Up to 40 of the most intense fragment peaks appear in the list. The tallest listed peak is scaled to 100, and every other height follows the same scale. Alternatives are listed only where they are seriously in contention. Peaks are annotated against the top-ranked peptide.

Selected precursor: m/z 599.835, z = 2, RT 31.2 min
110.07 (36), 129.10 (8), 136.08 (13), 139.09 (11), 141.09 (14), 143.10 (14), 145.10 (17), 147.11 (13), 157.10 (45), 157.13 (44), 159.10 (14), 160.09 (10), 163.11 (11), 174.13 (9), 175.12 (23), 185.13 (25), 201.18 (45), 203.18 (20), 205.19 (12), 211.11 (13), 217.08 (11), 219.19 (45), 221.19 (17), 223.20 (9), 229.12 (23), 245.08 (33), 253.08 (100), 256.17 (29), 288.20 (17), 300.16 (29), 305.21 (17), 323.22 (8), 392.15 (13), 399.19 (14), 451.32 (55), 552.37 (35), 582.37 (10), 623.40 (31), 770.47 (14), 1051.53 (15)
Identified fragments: 157.13 a2; 185.13 b2; 300.16 b3; 392.15 internal-DEF; 451.32 y1; 552.37 y2; 623.40 y3; 770.47 y4
Top candidate: ALDEFATK(itraq8)
Estimated confidence: very strong
Lower-ranked matches: none in contention
PTMs: an iTRAQ 8-plex tag on K8
Monoisotopic mass: 1197.6548 Da
Share of listed intensity explained: 27%
Cleavages seen: 6 of 7
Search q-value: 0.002
Species: Penaeus vannamei
Observed mass: 1197.655 Da
Order not fixed by the main ion series: A1-L2

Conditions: The specimen is from Penaeus vannamei. Experimental condition: material: hepatopancreas; treatment: white spot syndrome virus infection; time: 12 h post infection. Digestion enzyme: trypsin. The instrument used was Q Exactive HF.